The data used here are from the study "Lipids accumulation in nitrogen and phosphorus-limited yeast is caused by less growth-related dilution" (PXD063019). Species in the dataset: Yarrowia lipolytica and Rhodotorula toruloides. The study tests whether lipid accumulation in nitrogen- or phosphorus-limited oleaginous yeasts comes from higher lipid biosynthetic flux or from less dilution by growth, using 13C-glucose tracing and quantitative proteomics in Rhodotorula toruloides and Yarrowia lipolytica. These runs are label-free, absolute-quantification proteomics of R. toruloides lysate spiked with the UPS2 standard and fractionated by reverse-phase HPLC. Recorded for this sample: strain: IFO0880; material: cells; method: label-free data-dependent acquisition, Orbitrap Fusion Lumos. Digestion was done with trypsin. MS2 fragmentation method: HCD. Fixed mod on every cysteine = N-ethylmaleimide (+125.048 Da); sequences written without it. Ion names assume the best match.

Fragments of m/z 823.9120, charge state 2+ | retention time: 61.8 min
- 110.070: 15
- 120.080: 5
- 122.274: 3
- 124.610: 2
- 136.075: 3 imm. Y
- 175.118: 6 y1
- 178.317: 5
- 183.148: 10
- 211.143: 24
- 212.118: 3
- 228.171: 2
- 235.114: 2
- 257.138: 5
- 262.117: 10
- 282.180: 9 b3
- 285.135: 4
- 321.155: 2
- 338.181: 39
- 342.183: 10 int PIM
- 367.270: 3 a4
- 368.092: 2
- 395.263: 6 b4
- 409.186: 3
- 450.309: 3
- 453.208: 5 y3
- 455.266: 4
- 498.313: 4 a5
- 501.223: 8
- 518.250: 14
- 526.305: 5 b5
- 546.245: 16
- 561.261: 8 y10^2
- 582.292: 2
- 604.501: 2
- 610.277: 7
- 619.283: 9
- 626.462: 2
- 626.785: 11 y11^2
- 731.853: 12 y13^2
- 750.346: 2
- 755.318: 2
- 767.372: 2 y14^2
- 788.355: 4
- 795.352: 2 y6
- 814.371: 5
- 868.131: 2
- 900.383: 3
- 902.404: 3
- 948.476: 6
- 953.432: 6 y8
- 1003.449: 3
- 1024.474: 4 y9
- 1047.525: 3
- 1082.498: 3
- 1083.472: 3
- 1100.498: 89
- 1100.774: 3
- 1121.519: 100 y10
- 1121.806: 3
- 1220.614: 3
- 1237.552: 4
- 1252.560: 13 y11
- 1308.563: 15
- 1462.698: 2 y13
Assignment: LAPIMPAGTVQDYDR
Certainty: tentative
Other possibilities: LAPLMPAGTVQDYDR, tentative; LAPIMPAGTVQDDYR, speculative
Neutral mass: 1645.809 Da